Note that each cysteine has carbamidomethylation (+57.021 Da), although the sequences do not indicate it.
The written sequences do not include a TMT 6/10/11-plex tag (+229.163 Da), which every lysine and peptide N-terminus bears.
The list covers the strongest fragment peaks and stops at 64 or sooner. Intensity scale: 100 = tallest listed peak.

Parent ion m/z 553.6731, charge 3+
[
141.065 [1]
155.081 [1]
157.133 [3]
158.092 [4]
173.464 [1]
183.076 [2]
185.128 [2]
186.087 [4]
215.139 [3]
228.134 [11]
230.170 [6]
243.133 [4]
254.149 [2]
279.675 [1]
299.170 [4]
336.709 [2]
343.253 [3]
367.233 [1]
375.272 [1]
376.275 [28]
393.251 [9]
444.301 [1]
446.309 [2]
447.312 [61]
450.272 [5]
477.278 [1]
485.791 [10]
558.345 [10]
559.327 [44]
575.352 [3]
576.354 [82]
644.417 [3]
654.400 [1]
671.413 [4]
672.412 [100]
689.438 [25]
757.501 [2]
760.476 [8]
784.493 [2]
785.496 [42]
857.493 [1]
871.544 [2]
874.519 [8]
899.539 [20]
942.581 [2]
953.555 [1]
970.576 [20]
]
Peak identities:
672.412 b(4)
576.354 y(3)
447.312 y(2)
559.327 b(3)
785.496 b(5)
376.275 y(1)
689.438 y(4)
970.576 b(7)
899.539 b(6)
228.134 internal IN
558.345 y(3)-H2O
485.791 y(7)-NH3 2+
760.476 y(5)
874.519 y(6)
230.170 intact tag
186.087 internal NA
158.092 internal NA-CO
243.133 internal LE
299.170 internal INA
215.139 internal LE-CO
157.133 internal AL-CO
644.417 a(4)
343.253 b(1)
185.128 internal AL
336.709 y(4)-NH3 2+
942.581 a(7)
757.501 a(5)
871.544 a(6)
279.675 y(3)-H2O 2+
444.301 b(2)
953.555 b(7)-NH3
857.493 y(6)-NH3
654.400 b(4)-H2O
Potential peptides:
1) ITDIINALEAK (prob. 0.99)
Monoisotopic mass: 1658.0020 Da
Species: Chaetomium thermophilum
Neutral mass: 1657.997 Da

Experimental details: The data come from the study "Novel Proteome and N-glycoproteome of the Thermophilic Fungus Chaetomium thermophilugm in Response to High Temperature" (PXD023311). The sample originates from Thermochaetoides thermophila. Experimental condition: strain: CGMCC 3.17990; material: mycelium; medium: CCM medium; time: 3 days growth; temperature: 30, 50 and 55 °C mixed in one TMT set; fraction: 14. Digested with trypsin. Instrument and fragmentation method: Q Exactive Plus, HCD.